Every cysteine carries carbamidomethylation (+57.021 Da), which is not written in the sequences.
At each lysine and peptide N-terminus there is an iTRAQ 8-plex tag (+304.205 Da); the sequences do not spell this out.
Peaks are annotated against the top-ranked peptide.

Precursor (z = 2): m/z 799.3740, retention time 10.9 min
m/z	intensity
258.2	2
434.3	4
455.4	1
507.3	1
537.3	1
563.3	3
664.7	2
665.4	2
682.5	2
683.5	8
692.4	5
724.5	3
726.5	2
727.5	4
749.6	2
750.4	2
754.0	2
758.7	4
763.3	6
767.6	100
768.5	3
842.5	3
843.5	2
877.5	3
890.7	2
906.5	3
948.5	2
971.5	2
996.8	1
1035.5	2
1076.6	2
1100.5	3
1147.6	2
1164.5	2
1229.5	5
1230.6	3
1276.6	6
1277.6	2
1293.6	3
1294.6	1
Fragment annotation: b1+ at 434.3, b2+ at 563.3, b3+ at 692.4, b5+ at 877.5, y9+ at 906.5, b6+ at 948.5, b8+ at 1076.6, y11+ at 1164.5, b10+ at 1276.6, b10+ 13C at 1277.6
First choice: EEEGQAGAAEM(ox)R (good)
Modified residues: oxidation on M11 | Molecular formula: C56[13C]7H104N19[15N]O26S | Calculated monoisotopic mass: 1596.7357 Da | Mass error: -1.4 ppm | Explained intensity: 15% | Bonds covered: 7 of 11 | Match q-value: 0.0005 | Protein: CDK5 regulatory subunit-associated protein 3 (Cdk5rap3, Q9JLH7) | Stretches of unproven order: G4-Q5, G7-A8, A9-E10, M11-R12

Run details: Sample: Rattus rattus. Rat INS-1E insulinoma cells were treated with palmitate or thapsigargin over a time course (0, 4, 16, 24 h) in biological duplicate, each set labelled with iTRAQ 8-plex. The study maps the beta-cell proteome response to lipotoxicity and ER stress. Recorded for this sample: material: INS-1E insulinoma cells; strain: INS-1E. Protein digestion was performed with trypsin. Acquisition: CID on LTQ Orbitrap Velos. Fragment tolerance: 0.5 m/z.